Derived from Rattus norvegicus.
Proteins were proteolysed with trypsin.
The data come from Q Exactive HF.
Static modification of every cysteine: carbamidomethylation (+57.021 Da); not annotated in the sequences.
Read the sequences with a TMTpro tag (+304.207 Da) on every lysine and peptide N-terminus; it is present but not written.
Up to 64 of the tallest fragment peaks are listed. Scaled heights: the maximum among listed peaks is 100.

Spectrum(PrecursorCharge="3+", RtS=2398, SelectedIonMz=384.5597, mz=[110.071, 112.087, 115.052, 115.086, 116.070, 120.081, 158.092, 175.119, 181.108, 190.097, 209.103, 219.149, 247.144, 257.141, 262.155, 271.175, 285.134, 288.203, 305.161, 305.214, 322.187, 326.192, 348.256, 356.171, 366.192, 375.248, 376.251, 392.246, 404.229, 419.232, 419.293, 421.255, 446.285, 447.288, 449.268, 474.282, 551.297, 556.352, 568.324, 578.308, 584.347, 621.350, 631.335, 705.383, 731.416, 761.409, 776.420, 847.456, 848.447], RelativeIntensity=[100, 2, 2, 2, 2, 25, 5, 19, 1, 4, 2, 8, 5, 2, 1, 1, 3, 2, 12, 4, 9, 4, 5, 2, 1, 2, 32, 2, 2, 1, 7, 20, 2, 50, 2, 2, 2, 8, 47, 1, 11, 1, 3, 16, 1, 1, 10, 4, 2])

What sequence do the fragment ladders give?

A neutral mass of 1150.657 Da follows from the precursor at m/z 384.5597 with charge 3+.

y series, C-terminal end first, starting from the mass of water plus a proton (19.018):
y1 175.119: +156.101 = R
y2 322.187: +147.068 = F
y3 421.255: +99.068 = V
y4 568.324: +147.069 = F
y5 705.383: +137.059 = H
y6 776.420: +71.037 = A
Last y ion to whole peptide (MH+): 375.24 = A with the terminal +304.21

b ladder, read from the N-terminal end, beginning with a proton (1.007):
b1 376.251: +375.244 = A with the terminal +304.21
b2 447.288: +71.037 = A
b3 584.347: +137.059 = H
b4 731.416: +147.069 = F
Last b ion to MH+ minus water: 402.24 = unidentified residues

It matches AAHFVFR, which is 1150.657 Da by calculation.

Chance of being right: 99%
Fragment annotation: 110.071 [H immonium], 112.087 [R-NH3 immonium], 120.081 [F immonium], 158.092 [y1-NH3+], 175.119 [y1+], 181.108 [int(AH-CO)], 209.103 [int(AH)], 219.149 [int(FV-CO)], 247.144 [int(FV)], 257.141 [int(HF-CO)], 285.134 [int(HF)], 305.161 [y2-NH3+], 305.214 [intact tag], 322.187 [y2+], 348.256 [a1+], 356.171 [int(AHF)], 376.251 [b1+], 404.229 [y3-NH3+], 419.293 [a2+], 421.255 [y3+], 447.288 [b2+], 551.297 [y4-NH3+], 556.352 [a3+], 568.324 [y4+], 584.347 [b3+], 705.383 [y5+], 731.416 [b4+], 776.420 [y6+]